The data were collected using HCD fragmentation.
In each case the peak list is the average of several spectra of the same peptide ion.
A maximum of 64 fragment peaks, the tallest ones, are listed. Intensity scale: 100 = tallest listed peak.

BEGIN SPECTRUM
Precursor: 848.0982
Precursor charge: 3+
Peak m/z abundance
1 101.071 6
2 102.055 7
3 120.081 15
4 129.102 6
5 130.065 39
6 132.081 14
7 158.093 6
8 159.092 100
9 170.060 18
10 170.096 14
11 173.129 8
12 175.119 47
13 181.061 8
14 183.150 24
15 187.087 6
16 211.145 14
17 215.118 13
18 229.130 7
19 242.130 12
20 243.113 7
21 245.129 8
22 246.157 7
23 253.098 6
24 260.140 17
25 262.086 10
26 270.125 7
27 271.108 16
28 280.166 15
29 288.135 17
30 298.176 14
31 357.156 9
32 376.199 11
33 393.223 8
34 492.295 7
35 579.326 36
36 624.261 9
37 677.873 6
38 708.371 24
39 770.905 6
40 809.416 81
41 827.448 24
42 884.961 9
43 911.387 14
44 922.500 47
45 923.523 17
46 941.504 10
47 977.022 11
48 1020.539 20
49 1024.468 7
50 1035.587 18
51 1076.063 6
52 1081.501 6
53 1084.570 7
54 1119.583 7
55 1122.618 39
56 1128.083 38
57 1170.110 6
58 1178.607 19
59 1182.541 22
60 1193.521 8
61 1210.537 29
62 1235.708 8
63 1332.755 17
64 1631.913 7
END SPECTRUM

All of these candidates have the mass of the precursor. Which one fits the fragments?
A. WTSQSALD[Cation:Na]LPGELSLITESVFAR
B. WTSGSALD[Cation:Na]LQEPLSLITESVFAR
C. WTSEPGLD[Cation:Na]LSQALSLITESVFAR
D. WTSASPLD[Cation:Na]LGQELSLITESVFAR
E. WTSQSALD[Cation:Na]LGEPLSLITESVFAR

E, i.e. WTSQSALD[Cation:Na]LGEPLSLITESVFAR. Compare the matched b and y ions: 22 for A, 19 for B, 15 for C, 15 for D and 25 for E.

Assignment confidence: 0.99
Fragment matches: {"101.071": "immonium Q", "102.055": "immonium E", "120.081": "immonium F", "158.093": "y1-NH3+", "159.092": "immonium W", "175.119": "y1+", "183.150": "PL-CO internal", "211.145": "PL internal", "229.130": "y2-NH3+", "246.157": "y2+", "260.140": "a2+", "270.125": "b2-H2O+", "280.166": "PLS-H2O internal", "288.135": "b2+", "298.176": "PLS internal", "357.156": "b3-H2O+", "376.199": "y3-NH3+", "393.223": "y3+", "492.295": "y4+", "579.326": "y5+", "708.371": "y6+", "809.416": "y7+", "884.961": "y16++", "911.387": "b8+", "922.500": "y8+", "941.504": "y17++", "977.022": "y18++", "1020.539": "y19++", "1024.468": "b9+", "1035.587": "y9+", "1076.063": "y20-NH3++", "1081.501": "b10+", "1084.570": "y20++", "1122.618": "y10+", "1128.083": "y21++", "1178.607": "y22++", "1182.541": "a11+", "1193.521": "b11-NH3+", "1210.537": "b11+", "1235.708": "y11+", "1332.755": "y12+", "1631.913": "y15+"}